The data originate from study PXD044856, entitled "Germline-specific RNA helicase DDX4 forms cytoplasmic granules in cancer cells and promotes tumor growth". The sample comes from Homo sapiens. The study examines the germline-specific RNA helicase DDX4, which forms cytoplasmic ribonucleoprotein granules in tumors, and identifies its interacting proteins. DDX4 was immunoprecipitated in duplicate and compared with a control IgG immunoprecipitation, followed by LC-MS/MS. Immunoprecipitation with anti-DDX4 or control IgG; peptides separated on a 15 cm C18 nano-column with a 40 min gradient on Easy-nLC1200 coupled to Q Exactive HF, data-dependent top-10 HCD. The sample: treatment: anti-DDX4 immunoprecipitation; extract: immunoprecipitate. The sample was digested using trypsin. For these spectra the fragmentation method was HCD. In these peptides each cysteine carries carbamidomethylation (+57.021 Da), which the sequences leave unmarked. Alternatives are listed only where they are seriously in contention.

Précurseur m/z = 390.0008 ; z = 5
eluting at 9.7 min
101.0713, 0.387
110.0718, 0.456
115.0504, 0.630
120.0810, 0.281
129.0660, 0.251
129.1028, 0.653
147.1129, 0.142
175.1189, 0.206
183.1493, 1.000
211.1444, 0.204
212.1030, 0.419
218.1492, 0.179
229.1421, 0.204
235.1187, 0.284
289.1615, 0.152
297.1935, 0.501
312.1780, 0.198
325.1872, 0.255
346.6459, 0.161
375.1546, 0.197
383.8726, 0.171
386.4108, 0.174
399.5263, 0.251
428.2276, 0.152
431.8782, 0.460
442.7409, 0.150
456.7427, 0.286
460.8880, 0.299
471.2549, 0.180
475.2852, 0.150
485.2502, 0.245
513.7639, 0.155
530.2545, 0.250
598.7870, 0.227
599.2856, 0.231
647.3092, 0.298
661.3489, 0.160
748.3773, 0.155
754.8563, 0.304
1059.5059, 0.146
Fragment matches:
147.1129 y1 +K
218.1492 y2 +A
475.2852 y4 +EK
661.3489 y6 +GE
748.3773 y7 +S
1059.5059 y10 +HSS
530.2545 y10++
598.7870 y11++ +H
399.5263 y11+++
647.3092 y12++ +P
431.8782 y12+++
460.8880 y13+++ +S
754.8563 y15++ +GA
115.0504 b2 +GG
212.1030 b3 +P
325.1872 b4 +I
129.1028 y1-H2O
229.1421 y4-H2O++
297.1935 a4
101.0713 int(GA-CO)
129.0660 int(GA)
183.1493 int(PI-CO)
211.1444 int(PI)
235.1187 int(PH)
110.0718 H immonium
599.2856 y11++ iso1
Candidate peptides: {"GGPILGASPHHSSSGEEKAK": "99%"}
Formula: C82H132N26O29
Mass error: +1.2 ppm
Explained intensity: 76%
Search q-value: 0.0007
Observed mass: 1944.968 Da